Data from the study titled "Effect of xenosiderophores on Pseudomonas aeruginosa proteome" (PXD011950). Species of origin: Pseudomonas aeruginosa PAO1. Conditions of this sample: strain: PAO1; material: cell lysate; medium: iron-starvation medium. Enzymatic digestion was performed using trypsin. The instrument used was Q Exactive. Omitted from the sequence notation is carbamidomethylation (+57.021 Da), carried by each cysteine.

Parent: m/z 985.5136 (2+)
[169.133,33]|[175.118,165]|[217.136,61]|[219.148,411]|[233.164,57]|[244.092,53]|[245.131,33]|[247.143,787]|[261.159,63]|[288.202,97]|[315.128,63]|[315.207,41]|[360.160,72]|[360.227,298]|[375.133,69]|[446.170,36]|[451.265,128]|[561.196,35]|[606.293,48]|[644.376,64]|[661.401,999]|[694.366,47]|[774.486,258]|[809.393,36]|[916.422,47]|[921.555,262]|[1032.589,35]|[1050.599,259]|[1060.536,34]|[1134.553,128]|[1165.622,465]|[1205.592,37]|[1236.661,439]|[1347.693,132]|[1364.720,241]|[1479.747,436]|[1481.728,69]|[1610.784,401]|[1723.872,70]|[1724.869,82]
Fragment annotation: 175.118 -> y1 | 288.202 -> y2 | 451.265 -> y3 | 661.401 -> y5 | 774.486 -> y6 | 921.555 -> y7 | 1050.599 -> y8 | 1165.622 -> y9 | 1236.661 -> y10 | 1364.720 -> y11 | 1479.747 -> y12 | 1610.784 -> y13 | 1723.872 -> y14 | 247.143 -> b2 | 360.227 -> b3 | 606.293 -> b5 | 644.376 -> y5-NH3 | 1032.589 -> y8-H2O | 1347.693 -> y11-NH3 | 219.148 -> a2 | 217.136 -> int. IM-CO | 233.164 -> int. FI-CO | 244.092 -> int. DQ | 245.131 -> int. IM | 261.159 -> int. FI | 315.128 -> int. DQA | 360.160 -> int. IMD | 375.133 -> int. MDQ | 446.170 -> int. MDQA | 1724.869 -> y14 13C
Assignment: VFIMDQADEFLPLYLR
Confidence: 99%
Other candidates: none in contention
Modified residues: none
Calculated monoisotopic mass: 1969.0019 Da
Intensity explained: 93%
Bond coverage: 13 of 15
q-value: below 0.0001